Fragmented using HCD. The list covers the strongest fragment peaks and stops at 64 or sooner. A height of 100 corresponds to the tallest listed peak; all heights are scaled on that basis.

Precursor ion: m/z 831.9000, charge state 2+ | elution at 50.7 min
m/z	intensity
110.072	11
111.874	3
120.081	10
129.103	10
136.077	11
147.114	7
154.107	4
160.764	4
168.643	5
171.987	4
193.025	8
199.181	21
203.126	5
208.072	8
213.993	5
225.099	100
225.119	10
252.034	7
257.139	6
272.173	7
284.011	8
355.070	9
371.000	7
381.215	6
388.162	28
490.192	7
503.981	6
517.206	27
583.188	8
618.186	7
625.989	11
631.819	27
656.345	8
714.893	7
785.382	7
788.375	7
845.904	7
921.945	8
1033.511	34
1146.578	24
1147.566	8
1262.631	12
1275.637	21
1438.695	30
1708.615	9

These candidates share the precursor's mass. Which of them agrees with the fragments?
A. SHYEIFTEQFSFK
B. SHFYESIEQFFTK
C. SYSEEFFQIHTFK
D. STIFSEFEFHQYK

Result: A, SHYEIFTEQFSFK.

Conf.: 99%
Fragment matches: 147.114 (y1), 381.215 (y3), 656.345 (y5), 785.382 (y6), 1033.511 (y8), 1146.578 (y9), 1275.637 (y10), 1438.695 (y11), 788.375 (y12²⁺), 225.099 (b2), 388.162 (b3), 517.206 (b4), 129.103 (y1-H2O), 110.072 (immonium H), 120.081 (immonium F), 136.077 (immonium Y)